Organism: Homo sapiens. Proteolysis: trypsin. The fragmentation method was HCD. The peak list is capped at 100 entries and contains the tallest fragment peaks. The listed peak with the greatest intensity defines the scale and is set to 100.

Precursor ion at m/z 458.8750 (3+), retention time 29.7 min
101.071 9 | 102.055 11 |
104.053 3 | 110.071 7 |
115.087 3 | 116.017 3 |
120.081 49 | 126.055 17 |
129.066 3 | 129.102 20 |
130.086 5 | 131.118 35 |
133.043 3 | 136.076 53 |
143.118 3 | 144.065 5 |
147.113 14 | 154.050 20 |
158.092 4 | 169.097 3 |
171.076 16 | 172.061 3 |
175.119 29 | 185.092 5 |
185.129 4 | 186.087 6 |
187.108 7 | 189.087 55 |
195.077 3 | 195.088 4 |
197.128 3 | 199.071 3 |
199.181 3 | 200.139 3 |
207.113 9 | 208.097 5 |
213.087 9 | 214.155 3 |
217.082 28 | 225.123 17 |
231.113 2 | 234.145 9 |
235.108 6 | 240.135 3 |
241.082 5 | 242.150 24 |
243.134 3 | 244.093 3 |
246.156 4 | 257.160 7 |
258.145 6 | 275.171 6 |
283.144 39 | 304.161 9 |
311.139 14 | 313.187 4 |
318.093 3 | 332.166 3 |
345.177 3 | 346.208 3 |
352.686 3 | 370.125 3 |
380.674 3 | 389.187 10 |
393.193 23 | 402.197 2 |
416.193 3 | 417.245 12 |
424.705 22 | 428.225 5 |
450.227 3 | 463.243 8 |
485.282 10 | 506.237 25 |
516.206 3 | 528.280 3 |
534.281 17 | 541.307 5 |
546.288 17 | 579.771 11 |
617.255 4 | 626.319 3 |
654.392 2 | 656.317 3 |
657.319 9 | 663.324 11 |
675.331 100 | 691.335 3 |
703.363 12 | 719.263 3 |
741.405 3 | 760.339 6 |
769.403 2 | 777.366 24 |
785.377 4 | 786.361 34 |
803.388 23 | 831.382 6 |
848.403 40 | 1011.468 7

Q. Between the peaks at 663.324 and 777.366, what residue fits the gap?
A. The spacing of 114.042 matches asparagine (N), whose residue mass is 114.043.

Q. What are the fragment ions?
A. y1 +R 175.119, y3 +C[Carbamidomethyl]K 463.243, y4 +A 534.281, y5 +E 663.324, y5 2+ 332.166, y6 +N 777.366, y6 2+ 389.187, y7 +A 848.403, y7 2+ 424.705, y8 +Y 1011.468, y8 2+ 506.237, y9 2+ +F 579.771, b2 +SE 217.082, y1-NH3 158.092, y6-NH3 760.339, y6-NH3 2+ 380.674, y7-NH3 831.382, y7-NH3 2+ 416.193, b2-H2O 199.071, a2 189.087, E immonium 102.055, F immonium 120.081, C(cam) immonium 133.043, Y immonium 136.076

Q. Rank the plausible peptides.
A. SEFYANEAC[Carbamidomethyl]KR (0.99)
Looks chimeric with: KGDEC[Carbamidomethyl]ELLGHSK [z=3] - y1 147.113, y2 234.145, y4 428.225, y5 541.307, y6 654.392, b6 719.263